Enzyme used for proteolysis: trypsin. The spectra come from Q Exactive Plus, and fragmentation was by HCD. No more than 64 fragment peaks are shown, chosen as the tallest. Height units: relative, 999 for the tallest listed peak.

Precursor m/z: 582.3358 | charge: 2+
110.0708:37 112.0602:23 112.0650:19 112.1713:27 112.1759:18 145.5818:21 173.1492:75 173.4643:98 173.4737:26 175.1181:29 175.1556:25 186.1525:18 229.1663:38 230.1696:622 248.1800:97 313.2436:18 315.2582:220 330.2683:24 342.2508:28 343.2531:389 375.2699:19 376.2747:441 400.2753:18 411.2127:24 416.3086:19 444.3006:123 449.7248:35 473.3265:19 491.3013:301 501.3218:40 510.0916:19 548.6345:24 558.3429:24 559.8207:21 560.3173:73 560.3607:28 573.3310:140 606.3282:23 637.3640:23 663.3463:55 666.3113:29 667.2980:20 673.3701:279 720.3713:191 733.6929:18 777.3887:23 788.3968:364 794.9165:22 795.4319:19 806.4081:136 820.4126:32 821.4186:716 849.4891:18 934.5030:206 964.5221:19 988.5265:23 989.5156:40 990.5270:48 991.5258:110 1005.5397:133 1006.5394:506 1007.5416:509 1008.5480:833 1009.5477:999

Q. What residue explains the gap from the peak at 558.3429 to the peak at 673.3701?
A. The spacing comes out at 115.0272. That corresponds to asparagine (N) with deamidation, residue mass 115.0269.

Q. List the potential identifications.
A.
1) (tmt)-ITGGN(deam)DK(tmt) (99%)

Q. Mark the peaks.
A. cleaved tag at 230.17, a1 at 315.26, b1 at 343.25, y1 at 376.27, y6^2 at 411.21, a2 at 416.31, b2 at 444.30, a3 at 473.33, y2 at 491.30, b3 at 501.32, b4 at 558.34, p-H2O^2 at 573.33, y3 at 606.33, y4 at 663.35, b5 at 673.37, y5 at 720.37, b6 at 788.40, y6 at 821.42